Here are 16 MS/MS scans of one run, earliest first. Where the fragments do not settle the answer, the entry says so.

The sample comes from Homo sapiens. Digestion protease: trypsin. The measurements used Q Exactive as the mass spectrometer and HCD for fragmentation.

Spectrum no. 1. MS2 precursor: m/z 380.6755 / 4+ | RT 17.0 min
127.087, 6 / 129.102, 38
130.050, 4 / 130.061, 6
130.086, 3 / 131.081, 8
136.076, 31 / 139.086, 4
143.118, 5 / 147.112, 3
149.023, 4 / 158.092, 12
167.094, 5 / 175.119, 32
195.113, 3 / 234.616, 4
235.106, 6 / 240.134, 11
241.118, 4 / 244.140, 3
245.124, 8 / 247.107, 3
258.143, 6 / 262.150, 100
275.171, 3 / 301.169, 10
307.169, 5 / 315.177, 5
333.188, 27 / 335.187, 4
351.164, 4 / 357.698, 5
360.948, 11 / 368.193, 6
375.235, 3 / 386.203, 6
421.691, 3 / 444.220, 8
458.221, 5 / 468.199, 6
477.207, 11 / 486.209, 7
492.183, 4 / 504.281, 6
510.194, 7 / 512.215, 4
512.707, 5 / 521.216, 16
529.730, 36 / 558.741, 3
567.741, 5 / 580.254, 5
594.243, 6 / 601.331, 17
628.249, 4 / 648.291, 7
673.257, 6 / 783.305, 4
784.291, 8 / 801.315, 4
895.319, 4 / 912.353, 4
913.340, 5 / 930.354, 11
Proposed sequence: KEQYEH(cam)ADEASR (prob. 70%) or none of these (prob. 30%)
What each peak is: y2+ at 262.150; b8++ at 529.730; y1+ at 175.119; imm Y at 136.076; y3+ at 333.188; b8-NH3++ at 521.216; y1-NH3+ at 158.092; b2-H2O+ at 240.134; y8-H2O++ at 477.207; y4-H2O+ at 444.220; y2-NH3+ at 245.124; internal-EH(cam)AD at 510.194; y6+ at 648.291; y8++ at 486.209; b2+ at 258.143; b3-H2O+ at 368.193; b9++ at 594.243; b3+ at 386.203; y3-H2O+ at 315.177; y9++ at 567.741; y3++ at 167.094; b2-NH3+ at 241.118; y7++ at 421.691; y2-H2O+ at 244.140; y9-H2O++ at 558.741

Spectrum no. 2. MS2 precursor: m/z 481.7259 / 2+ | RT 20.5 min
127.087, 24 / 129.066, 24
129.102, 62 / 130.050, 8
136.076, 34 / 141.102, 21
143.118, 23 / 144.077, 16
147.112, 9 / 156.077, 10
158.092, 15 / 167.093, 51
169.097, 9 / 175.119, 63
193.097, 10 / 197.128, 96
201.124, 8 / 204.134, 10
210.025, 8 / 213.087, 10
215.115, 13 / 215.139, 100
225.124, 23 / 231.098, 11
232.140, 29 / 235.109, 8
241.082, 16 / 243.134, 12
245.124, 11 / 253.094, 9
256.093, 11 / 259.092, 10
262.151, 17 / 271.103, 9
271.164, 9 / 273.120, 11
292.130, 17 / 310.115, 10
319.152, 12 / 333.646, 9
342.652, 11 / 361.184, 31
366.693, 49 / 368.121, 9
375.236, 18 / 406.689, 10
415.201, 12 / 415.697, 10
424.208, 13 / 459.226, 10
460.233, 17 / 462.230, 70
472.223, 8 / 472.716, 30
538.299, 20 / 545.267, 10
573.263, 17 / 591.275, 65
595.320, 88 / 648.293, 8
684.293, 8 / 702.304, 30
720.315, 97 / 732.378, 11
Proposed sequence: EIEETE(cam)R (prob. 75%) or none of these (prob. 25%)
What each peak is: a2+ at 215.139; y5+ at 720.315; y3+ at 462.230; y4+ at 591.275; y1+ at 175.119; y2+ at 361.184; y5-H2O+ at 702.304; precursor-H2O++ at 472.716; b2-H2O+ at 225.124; y4-H2O+ at 573.263; y1-NH3+ at 158.092; b2+ at 243.134

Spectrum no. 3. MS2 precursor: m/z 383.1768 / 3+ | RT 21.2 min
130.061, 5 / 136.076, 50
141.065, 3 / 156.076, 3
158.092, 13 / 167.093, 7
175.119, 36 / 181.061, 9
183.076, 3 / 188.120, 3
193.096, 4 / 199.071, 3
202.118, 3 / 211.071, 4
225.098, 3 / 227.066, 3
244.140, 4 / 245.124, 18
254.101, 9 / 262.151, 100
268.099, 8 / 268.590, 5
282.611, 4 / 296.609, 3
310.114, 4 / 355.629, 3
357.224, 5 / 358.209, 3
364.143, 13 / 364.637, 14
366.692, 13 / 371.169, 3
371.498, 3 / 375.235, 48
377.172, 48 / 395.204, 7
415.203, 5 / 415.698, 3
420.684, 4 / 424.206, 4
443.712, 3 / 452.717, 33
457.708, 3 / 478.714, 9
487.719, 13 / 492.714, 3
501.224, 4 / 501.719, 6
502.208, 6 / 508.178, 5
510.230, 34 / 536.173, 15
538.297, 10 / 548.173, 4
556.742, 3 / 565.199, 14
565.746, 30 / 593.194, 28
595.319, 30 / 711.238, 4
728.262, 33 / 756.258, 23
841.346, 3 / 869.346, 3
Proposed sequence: QDDH(cam)GYISR (prob. 55%) or QDD(cam)HGYISR (prob. 15%) or none of these (prob. 30%)
What each peak is (top candidate): y2+ at 262.151; imm Y at 136.076; y3+ at 375.235; precursor-H2O+++ at 377.172; y1+ at 175.119; y8++ at 510.230; y7++ at 452.717; y5+ at 595.319; b5-NH3+ at 593.194; b6-NH3+ at 756.258; y2-NH3+ at 245.124; b4-NH3+ at 536.173; y1-NH3+ at 158.092; y4+ at 538.297; b4-H2O++ at 268.099; y6++ at 395.204; y8-NH3++ at 501.719; b4-NH3++ at 268.590; y3-H2O+ at 357.224; y8-H2O++ at 501.224; y2-H2O+ at 244.140; internal-DH(cam) at 310.114; y3-NH3+ at 358.209; b5-H2O++ at 296.609; b7-NH3+ at 869.346; b2-NH3+ at 227.066; y3++ at 188.120; y7-H2O++ at 443.712

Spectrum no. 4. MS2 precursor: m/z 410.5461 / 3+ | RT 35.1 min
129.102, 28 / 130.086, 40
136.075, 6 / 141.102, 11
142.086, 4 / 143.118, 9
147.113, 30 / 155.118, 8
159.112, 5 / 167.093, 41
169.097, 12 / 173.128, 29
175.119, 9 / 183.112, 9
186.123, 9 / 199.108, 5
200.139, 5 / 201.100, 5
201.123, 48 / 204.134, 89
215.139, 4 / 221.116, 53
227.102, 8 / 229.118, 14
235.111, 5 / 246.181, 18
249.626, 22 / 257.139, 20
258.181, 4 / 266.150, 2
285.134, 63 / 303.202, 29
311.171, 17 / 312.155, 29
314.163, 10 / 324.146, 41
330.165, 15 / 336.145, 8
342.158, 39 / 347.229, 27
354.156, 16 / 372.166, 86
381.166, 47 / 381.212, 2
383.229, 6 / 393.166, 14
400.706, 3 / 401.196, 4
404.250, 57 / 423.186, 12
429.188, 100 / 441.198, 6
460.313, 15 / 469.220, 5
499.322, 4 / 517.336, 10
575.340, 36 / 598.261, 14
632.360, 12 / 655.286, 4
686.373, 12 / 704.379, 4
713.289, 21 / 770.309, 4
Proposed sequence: (cam)-HFSPEDLTVK (prob. 35%) or HFSPE(cam)DLTVK (prob. 10%) or H(cam)FSPEDLTVK (prob. 10%) or HFSPED(cam)LTVK (prob. 10%) or none of these (prob. 35%)
What each peak is (top candidate): b3+ at 429.188; a1+ at 167.093; b2-H2O+ at 324.146; y1-NH3+ at 130.086; b2+ at 342.158; y5+ at 575.340; y1+ at 147.113; internal-DLT-H2O at 312.155; y1-H2O+ at 129.102; y3+ at 347.229; y2+ at 246.181; y4+ at 460.313; internal-DLT at 330.165; y6-H2O+ at 686.373; a2+ at 314.163; a3+ at 401.196; b5+ at 655.286; b6+ at 770.309; y6+ at 704.379

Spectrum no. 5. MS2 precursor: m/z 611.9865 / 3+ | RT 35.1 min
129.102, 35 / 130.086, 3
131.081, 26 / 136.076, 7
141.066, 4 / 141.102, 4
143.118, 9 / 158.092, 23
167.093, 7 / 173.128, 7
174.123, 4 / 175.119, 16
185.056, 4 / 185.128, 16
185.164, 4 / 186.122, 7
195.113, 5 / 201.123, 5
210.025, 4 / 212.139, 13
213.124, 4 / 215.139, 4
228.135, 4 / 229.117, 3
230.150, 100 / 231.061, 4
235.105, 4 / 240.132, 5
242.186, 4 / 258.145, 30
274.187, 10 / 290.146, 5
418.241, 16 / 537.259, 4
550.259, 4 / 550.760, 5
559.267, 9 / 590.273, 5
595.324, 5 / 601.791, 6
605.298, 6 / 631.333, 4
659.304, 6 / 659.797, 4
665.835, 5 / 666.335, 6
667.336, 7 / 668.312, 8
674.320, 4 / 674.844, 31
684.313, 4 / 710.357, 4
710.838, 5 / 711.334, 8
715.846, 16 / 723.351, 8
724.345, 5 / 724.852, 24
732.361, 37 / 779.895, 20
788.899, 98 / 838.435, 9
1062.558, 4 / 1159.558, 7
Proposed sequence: (cam)-TVLDSGISEVRSDRDK (prob. 35%) or none of these (prob. 65%)
What each peak is: a2+ at 230.150; y14++ at 788.899; y13++ at 732.361; y1-H2O+ at 129.102; y12++ at 674.844; b2+ at 258.145; a1+ at 131.081; y14-H2O++ at 779.895; y3+ at 418.241; y15++ at 838.435; y13-H2O++ at 723.351; internal-IS-CO at 173.128; y12-NH3++ at 666.335; b2-H2O+ at 240.132; internal-IS at 201.123; y12-H2O++ at 665.835; y11++ at 631.333; y1-NH3+ at 130.086; internal-LD at 229.117

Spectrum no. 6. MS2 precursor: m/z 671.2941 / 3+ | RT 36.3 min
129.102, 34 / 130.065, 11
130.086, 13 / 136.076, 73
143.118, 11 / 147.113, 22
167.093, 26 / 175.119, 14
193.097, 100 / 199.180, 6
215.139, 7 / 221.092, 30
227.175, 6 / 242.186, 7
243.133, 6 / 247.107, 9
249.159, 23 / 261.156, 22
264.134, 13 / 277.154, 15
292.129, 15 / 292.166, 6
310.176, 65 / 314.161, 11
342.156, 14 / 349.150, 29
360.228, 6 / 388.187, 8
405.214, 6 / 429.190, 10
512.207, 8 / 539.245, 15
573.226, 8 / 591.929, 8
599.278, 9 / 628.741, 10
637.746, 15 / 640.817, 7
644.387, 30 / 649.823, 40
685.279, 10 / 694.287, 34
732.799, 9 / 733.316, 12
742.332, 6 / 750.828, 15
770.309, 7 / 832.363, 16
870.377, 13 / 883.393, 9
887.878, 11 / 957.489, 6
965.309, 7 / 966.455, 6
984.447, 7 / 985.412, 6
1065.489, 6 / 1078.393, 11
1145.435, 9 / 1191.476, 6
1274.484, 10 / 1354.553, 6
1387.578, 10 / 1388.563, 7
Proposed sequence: GYQYILEC(cam)DHH(cam)GGDYK (prob. 65%) or none of these (prob. 35%)
What each peak is: a2+ at 193.097; imm Y at 136.076; y2+ at 310.176; y1-H2O+ at 129.102; y11++ at 694.287; b2+ at 221.092; b3+ at 349.150; internal-YI-CO at 249.159; y1+ at 147.113; y13++ at 832.363; y10++ at 637.746; internal-YI at 277.154; y5+ at 539.245; internal-YQ at 292.129; y12++ at 750.828; y7+ at 870.377; internal-YQ-CO at 264.134; y1-NH3+ at 130.086; y14-NH3++ at 887.878; y10+ at 1274.484; y11+ at 1387.578; y10-H2O++ at 628.741; y11-H2O++ at 685.279; y9+ at 1145.435; y9++ at 573.226; internal-LE-CO at 215.139; internal-IL-CO at 199.180; internal-LE at 243.133; y8+ at 985.412; internal-QYI at 405.214; y2-H2O+ at 292.166; internal-IL at 227.175

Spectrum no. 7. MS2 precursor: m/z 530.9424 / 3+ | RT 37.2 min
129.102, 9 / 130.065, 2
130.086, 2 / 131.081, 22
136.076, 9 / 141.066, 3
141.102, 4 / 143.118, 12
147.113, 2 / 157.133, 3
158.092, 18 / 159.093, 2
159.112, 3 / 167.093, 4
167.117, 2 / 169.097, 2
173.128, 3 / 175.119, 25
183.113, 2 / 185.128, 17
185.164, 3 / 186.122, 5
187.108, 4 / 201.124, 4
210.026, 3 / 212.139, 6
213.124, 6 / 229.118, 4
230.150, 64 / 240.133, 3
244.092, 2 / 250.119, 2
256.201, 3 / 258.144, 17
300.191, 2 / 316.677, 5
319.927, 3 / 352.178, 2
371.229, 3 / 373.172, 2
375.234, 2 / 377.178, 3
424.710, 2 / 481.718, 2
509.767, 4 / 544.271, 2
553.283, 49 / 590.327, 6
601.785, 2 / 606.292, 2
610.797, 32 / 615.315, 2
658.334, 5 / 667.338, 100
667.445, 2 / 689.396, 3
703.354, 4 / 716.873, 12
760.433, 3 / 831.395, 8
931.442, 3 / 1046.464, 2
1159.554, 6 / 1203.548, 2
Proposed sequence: (cam)-TVLDSGISEVRSDR (prob. 85%) or none of these (prob. 15%)
Calculated monoisotopic mass: 1589.8009 Da; Order not fixed by the main ion series: G6-I7, S8-E9, V10-R11, S12-D13
What each peak is: y12++ at 667.338; a2+ at 230.150; y10++ at 553.283; y11++ at 610.797; y1+ at 175.119; a1+ at 131.081; y1-NH3+ at 158.092; b2+ at 258.144; y13++ at 716.873; y7-NH3+ at 831.395; y12-H2O++ at 658.334; y5++ at 316.677; y9++ at 509.767; internal-IS at 201.124; internal-LD at 229.118; b2-H2O+ at 240.133; internal-IS-CO at 173.128; b3+ at 371.229; y3+ at 377.178; internal-LDSG at 373.172; y11-H2O++ at 601.785; y7++ at 424.710; y5-NH3+ at 615.315; internal-IS-H2O at 183.113

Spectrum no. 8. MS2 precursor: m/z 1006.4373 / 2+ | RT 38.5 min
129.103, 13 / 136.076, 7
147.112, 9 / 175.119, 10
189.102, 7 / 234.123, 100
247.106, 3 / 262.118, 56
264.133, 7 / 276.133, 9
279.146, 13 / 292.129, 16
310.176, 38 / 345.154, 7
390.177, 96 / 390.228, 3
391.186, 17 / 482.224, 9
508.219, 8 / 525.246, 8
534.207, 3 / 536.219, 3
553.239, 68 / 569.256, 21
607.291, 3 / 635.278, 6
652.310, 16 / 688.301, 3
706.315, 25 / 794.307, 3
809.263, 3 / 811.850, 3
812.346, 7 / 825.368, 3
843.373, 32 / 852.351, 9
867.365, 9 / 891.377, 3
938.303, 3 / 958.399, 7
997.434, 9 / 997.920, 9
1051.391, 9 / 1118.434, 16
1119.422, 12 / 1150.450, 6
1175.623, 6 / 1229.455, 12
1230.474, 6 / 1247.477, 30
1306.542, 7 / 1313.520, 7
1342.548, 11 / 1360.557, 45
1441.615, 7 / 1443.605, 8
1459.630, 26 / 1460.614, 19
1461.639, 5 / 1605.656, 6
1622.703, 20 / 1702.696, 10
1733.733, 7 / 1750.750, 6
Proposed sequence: (cam)-GFQYVLEC(cam)DHHSGDYK (prob. 70%) or none of these (prob. 30%)
What each peak is: a2+ at 234.123; b3+ at 390.177; b4+ at 553.239; b2+ at 262.118; y11+ at 1360.557; y2+ at 310.176; y7+ at 843.373; y10+ at 1247.477; y12+ at 1459.630; y6+ at 706.315; y5+ at 569.256; y13+ at 1622.703; b5+ at 652.310; y9+ at 1118.434; internal-QY at 292.129; y1-H2O+ at 129.103; y10-H2O+ at 1229.455; y11-H2O+ at 1342.548; b14+ at 1702.696; y4+ at 482.224; precursor-NH3++ at 997.920; y14-NH3++ at 867.365; y1+ at 147.112; precursor-H2O++ at 997.434; internal-FQ at 276.133; b11+ at 1443.605; a4+ at 525.246; internal-QY-CO at 264.133; y8+ at 958.399; y12-H2O+ at 1441.615; imm Y at 136.076; y14-NH3+ at 1733.733; b10+ at 1306.542; y13-NH3+ at 1605.656; y14+ at 1750.750; b5-NH3+ at 635.278; y13++ at 811.850; y6-H2O+ at 688.301; b4-NH3+ at 536.219; y7-H2O+ at 825.368

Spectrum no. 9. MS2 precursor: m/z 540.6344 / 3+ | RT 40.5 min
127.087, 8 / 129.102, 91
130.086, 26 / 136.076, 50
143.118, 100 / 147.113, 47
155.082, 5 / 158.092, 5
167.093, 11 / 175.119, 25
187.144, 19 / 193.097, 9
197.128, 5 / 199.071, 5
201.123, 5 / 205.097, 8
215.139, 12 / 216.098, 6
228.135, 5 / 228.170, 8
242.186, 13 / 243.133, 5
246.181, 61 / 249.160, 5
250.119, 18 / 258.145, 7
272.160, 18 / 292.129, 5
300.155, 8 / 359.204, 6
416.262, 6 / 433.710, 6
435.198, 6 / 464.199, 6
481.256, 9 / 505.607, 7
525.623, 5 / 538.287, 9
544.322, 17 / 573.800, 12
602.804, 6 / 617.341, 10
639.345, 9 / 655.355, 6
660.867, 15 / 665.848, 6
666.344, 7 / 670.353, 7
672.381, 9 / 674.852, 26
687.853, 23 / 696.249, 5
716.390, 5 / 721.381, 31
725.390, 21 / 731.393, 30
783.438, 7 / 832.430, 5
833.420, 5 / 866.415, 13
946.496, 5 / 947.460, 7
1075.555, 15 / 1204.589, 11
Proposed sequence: (cam)-LEKDRFSVNLDVK (prob. 35%) or none of these (prob. 65%)
What each peak is: a1+ at 143.118; y1-H2O+ at 129.102; y2+ at 246.181; y1+ at 147.113; y1-NH3+ at 130.086; b11++ at 687.853; y12++ at 725.390; a2+ at 272.160; y11++ at 660.867; b9++ at 573.800; y2-H2O+ at 228.170; b2+ at 300.155; y12-H2O++ at 716.390

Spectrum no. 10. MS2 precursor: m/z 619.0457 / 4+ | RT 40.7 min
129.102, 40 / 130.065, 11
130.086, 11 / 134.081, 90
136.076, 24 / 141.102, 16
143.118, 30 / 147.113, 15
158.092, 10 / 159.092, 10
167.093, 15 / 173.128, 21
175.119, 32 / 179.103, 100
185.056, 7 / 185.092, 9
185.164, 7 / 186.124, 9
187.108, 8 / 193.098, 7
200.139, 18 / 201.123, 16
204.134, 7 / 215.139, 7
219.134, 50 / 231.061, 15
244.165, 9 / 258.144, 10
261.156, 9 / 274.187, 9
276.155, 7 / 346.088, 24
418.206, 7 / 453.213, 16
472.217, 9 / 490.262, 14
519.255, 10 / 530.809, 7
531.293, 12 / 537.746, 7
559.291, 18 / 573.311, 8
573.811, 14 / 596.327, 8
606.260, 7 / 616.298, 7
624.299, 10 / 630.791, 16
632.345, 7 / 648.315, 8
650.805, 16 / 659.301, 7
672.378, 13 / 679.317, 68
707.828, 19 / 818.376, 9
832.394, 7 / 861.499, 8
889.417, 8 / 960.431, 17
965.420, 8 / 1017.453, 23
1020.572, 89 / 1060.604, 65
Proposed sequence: unassigned

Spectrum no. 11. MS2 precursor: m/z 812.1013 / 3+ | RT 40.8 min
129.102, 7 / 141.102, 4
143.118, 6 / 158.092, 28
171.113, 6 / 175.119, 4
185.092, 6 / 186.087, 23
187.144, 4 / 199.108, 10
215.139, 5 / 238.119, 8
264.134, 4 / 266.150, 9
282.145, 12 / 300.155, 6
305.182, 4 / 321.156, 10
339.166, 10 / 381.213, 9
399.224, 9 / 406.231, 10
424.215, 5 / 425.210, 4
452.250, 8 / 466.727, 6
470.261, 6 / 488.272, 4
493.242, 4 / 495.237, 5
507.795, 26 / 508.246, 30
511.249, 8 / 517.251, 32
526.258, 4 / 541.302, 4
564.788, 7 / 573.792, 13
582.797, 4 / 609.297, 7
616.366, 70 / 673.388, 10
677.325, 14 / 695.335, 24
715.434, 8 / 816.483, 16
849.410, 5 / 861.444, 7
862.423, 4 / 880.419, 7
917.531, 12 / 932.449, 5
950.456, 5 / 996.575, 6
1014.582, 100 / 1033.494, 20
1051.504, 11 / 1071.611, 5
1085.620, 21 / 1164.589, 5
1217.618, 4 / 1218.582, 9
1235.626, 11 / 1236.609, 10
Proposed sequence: (cam)-GAPPAGTSPSPGTTLAPTTVPITSAK (prob. 75%) or none of these (prob. 25%)
What each peak is: y10+ at 1014.582; y6+ at 616.366; a2+ at 158.092; y10++ at 507.795; b2+ at 186.087; y11+ at 1085.620; y8+ at 816.483; internal-PSP at 282.145; y9+ at 917.531; y4+ at 406.231; internal-PT at 199.108; internal-PSPG at 339.166; b14-H2O+ at 1218.582; internal-PTTV at 399.224; internal-APP at 266.150; y7+ at 715.434; internal-PPAGTS at 511.249; b10+ at 880.419; y1-H2O+ at 129.102; b7+ at 609.297; internal-PT-CO at 171.113; y10-H2O+ at 996.575; internal-PGTTL at 470.261; internal-SP at 185.092; internal-PTT at 300.155; internal-TL at 215.139; internal-TL-CO at 187.144; y3+ at 305.182; internal-PSP-H2O at 264.134

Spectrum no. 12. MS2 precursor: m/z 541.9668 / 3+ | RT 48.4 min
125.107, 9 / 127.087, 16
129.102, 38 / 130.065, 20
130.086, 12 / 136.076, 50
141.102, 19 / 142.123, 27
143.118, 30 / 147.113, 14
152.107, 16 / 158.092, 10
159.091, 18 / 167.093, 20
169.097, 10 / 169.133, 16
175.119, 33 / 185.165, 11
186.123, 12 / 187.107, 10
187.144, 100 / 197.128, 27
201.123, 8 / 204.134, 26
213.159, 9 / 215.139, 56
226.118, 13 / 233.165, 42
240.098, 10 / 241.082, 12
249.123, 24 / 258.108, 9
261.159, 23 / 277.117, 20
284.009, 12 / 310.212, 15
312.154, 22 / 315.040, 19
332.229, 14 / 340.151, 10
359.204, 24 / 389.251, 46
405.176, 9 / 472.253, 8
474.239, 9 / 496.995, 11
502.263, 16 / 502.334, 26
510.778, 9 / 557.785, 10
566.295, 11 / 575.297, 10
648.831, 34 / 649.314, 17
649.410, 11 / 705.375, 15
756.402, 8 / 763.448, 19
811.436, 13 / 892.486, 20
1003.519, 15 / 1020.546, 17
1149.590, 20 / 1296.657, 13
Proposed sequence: LTIFEQENFLGK(cam)K (prob. 70%) or none of these (prob. 30%)
What each peak is: a2+ at 187.144; b2+ at 215.139; y3+ at 389.251; internal-IF-CO at 233.165; y1-H2O+ at 129.102; y10++ at 648.831; b2-H2O+ at 197.128; y4+ at 502.334; internal-FE-CO at 249.123; internal-IF at 261.159; y9+ at 1149.590; y7+ at 892.486; internal-FE at 277.117; y6+ at 763.448; y8+ at 1020.546; y8-NH3++ at 502.263; y8-NH3+ at 1003.519; b3-H2O+ at 310.212; y11++ at 705.375; y2+ at 332.229; y1+ at 147.113; y10+ at 1296.657; y1-NH3+ at 130.086; y9-H2O++ at 566.295; internal-EQ-H2O at 240.098; y9++ at 575.297; internal-FEQ at 405.176; y8++ at 510.778; internal-EQ at 258.108

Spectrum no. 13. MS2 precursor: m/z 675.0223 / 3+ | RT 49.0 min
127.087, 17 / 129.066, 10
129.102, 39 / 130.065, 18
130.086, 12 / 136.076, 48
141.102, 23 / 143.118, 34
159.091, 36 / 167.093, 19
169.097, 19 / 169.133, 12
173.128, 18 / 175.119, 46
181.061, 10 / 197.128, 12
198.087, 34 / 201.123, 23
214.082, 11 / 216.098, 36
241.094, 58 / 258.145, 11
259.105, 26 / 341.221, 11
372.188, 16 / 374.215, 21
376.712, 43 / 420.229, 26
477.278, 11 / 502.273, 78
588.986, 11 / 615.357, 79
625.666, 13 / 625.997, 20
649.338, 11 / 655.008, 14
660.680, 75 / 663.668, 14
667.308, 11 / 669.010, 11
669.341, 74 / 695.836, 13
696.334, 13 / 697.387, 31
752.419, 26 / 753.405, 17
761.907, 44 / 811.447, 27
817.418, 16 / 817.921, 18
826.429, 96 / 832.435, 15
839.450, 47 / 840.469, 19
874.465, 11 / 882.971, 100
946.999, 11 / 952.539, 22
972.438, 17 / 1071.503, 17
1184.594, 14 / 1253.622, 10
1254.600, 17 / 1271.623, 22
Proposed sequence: (carb)-SQLEEGREVLSHLQAQR (prob. 85%) or none of these (prob. 15%)
Calculated monoisotopic mass: 2022.0243 Da; Order not fixed by the main ion series: G6-E8, A15-Q16
What each peak is: y15++ at 882.971; y14++ at 826.429; y5+ at 615.357; y4+ at 502.273; precursor-NH3+++ at 669.341; b2-H2O+ at 241.094; y7+ at 839.450; y1+ at 175.119; y13++ at 761.907; y6++ at 376.712; y12++ at 697.387; y6+ at 752.419; b2+ at 259.105; y7++ at 420.229; internal-LS at 201.123; b11+ at 1271.623; y8+ at 952.539; y3+ at 374.215; internal-LS-CO at 173.128; y14-NH3++ at 817.921; b8+ at 972.438; b9+ at 1071.503; b11-NH3+ at 1254.600; b3+ at 372.188; y14-H2O++ at 817.418; b10+ at 1184.594; b12-NH3++ at 696.334; b12-H2O++ at 695.836; precursor-H2O+++ at 669.010; y16++ at 946.999; y15-NH3++ at 874.465; y15+++ at 588.986; b11-H2O+ at 1253.622

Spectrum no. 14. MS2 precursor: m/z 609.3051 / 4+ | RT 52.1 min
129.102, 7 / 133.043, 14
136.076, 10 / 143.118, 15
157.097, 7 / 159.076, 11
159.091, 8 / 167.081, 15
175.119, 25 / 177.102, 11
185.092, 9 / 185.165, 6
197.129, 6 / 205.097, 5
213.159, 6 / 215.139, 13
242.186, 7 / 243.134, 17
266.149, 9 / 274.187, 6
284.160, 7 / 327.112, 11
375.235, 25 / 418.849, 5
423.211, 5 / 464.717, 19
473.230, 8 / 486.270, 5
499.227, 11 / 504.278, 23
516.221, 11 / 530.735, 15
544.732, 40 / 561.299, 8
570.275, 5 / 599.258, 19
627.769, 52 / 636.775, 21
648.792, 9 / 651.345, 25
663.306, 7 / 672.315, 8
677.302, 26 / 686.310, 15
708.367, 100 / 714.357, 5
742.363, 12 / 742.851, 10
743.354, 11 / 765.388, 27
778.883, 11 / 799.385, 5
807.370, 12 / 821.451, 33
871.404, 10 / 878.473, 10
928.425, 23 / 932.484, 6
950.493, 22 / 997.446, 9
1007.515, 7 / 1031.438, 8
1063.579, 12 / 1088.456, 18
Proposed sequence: RHEFTAE(cam)C(cam)PSVLELGFETVR (prob. 65%) or none of these (prob. 35%)
What each peak is: y6+ at 708.367; b10-H2O++ at 627.769; b8++ at 544.732; y7+ at 821.451; b11-H2O++ at 677.302; y5+ at 651.345; y1+ at 175.119; y3+ at 375.235; y4+ at 504.278; b7+ at 928.425; y8+ at 950.493; b10++ at 636.775; b7++ at 464.717; b8+ at 1088.456; internal-LE at 243.134; internal-PS-H2O at 167.081; b11++ at 686.310; imm C(cam) at 133.043; internal-LE-CO at 215.139; b6+ at 742.363; y9+ at 1063.579; b13++ at 807.370; b12++ iso1 at 743.354; internal-GF-CO at 177.102; b12++ at 742.851; internal-PSV-H2O at 266.149; internal-PS at 185.092; internal-PS-CO at 157.097; internal-PSV at 284.160; y2+ at 274.187; internal-VL at 213.159; internal-VL-CO at 185.165; y8-H2O+ at 932.484; b4+ at 570.275; b3+ at 423.211; internal-GF at 205.097; y4-H2O+ at 486.270

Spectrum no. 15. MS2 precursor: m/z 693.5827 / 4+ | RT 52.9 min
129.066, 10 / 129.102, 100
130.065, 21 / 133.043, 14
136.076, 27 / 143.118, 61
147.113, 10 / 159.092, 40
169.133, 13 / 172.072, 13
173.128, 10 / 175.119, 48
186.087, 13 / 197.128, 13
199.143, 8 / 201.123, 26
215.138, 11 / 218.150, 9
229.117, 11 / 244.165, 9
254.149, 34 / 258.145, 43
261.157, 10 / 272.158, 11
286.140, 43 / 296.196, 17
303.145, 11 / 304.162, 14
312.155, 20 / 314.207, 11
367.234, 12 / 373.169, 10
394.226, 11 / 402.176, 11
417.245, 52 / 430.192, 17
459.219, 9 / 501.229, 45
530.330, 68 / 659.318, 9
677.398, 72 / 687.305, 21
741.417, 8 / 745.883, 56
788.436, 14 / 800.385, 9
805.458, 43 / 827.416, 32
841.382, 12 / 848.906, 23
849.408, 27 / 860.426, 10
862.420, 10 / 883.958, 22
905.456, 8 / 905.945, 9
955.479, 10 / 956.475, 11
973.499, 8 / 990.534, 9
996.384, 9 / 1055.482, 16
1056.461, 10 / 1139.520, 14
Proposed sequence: (cam)-VESGAWIGYEHTSFC(cam)GQQFILER (prob. 70%) or none of these (prob. 30%)
What each peak is: a1+ at 129.102; y5+ at 677.398; y4+ at 530.330; y3+ at 417.245; y1+ at 175.119; b5+ at 501.229; y6+ at 805.458; b2+ at 286.140; a2+ at 258.145; imm W at 159.092; imm Y at 136.076; b6+ at 687.305; b4+ at 430.192; y2+ at 304.162; y6-NH3+ at 788.436; imm C(cam) at 133.043; internal-GQ at 186.087; y6-H2O++ at 394.226; internal-SGAW at 402.176; internal-GA at 129.066; b3+ at 373.169; y8+ at 990.534; b7+ at 800.385; a6+ at 659.318; y8-NH3+ at 973.499

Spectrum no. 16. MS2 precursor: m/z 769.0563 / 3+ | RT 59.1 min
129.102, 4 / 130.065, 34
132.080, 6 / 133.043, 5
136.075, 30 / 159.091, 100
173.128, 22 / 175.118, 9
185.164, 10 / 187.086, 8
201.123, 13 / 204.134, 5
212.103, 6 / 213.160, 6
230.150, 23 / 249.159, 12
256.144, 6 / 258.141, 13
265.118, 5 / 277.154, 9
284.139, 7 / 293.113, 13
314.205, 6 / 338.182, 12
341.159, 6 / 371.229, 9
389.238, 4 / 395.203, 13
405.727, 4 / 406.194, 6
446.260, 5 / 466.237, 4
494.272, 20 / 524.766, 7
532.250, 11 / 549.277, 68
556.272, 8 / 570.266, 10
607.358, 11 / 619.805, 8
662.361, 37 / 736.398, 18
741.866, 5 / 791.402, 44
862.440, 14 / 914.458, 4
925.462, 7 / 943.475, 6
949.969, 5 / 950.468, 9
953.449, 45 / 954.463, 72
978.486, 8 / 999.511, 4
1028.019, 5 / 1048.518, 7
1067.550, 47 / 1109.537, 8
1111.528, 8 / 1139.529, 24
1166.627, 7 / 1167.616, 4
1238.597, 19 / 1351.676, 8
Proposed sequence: SLH(cam)VLEGC(cam)WVLYELPNYR (prob. 65%) or (cam)-SLHVLEGC(cam)WVLYELPNYR (prob. 5%) or none of these (prob. 30%)
What each peak is (top candidate): imm W at 159.091; y7+ at 954.463; y4+ at 549.277; y8+ at 1067.550; b8+ at 953.449; y6+ at 791.402; y5+ at 662.361; imm Y at 136.075; b9+ at 1139.529; a2+ at 173.128; b4+ at 494.272; b10+ at 1238.597; b6+ at 736.398; internal-YE at 293.113; b2+ at 201.123; b3+ at 395.203; y2+ at 338.182; internal-LY-CO at 249.159; y4-NH3+ at 532.250; b5+ at 607.358; internal-VL-CO at 185.164; b9++ at 570.266; internal-LY at 277.154; y1+ at 175.118; b10++ at 619.805; a9+ at 1111.528; b11+ at 1351.676; y9+ at 1166.627; internal-LYE at 406.194; internal-VL at 213.160; internal-PN at 212.103; internal-YE-CO at 265.118; imm C(cam) at 133.043